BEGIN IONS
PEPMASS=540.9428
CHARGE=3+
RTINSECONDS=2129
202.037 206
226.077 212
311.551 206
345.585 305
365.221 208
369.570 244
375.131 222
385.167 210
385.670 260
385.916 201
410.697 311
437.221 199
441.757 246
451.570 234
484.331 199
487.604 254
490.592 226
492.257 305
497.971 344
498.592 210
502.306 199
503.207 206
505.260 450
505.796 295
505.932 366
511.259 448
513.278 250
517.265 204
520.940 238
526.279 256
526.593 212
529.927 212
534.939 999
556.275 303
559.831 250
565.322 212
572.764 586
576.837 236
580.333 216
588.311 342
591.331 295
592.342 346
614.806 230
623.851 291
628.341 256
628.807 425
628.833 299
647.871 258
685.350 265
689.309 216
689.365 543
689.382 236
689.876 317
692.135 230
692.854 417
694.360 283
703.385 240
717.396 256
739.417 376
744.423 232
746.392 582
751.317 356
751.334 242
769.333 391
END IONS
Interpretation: (ac)-SNMEKHLFNLKFA
Probability: 99%
Modified residues: acetylation on the N-terminus
Precursor error: -4.0 ppm
Matched intensity: 28%
Residues the ladder does not order: E4-H6, N9-L10, F12-A13
Annotation: 365.221 (y3), 375.131 (b3), 385.167 (b6++), 534.939 (prec-H2O+++), 592.342 (y5), 623.851 (y10++), 628.807 (b10++), 689.365 (y11++), 692.854 (b11++), 739.417 (y6), 746.392 (y12++), 751.317 (b6-H2O), 769.333 (b6)

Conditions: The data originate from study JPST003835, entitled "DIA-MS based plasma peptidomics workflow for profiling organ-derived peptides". The sample comes from Mus musculus. Digestion enzyme: none used. Analysis was carried out on timsTOF HT.